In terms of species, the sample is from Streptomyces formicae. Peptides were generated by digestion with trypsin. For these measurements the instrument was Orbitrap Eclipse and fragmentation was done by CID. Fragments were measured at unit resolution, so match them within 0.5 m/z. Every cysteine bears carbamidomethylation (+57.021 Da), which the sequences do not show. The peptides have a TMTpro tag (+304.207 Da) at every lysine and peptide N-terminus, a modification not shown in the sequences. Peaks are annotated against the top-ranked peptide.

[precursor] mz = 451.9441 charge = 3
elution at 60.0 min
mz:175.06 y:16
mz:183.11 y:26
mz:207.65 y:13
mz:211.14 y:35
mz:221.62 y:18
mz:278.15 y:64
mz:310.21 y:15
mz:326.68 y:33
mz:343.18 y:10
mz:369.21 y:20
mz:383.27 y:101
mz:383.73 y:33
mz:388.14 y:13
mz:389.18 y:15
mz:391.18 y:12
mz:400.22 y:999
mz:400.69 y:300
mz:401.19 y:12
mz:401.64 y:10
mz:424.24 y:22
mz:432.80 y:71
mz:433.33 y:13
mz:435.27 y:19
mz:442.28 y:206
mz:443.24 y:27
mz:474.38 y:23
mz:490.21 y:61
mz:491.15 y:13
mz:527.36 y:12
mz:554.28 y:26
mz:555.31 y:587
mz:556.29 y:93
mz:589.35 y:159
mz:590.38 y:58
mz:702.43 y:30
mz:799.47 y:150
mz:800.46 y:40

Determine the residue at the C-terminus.
Arginine (R)

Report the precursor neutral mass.
The value is 1352.810 Da, the product of (m/z − 1.00728) and 3.

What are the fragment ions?
278.15: b2(2+)
326.68: b3(2+)
383.27: b4(2+)
400.22: y7(2+)
432.80: b5(2+)
442.28: b1
443.24: b1 isotope
474.38: b6-H2O(2+)
490.21: y4
491.15: y4 isotope
555.31: b2
556.29: b2 isotope
589.35: y5
702.43: y6
799.47: y7
800.46: y7 isotope

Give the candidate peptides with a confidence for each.
1) HIPIVTVDR | 99%

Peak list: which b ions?
b1, b2, b3, b4 and b5.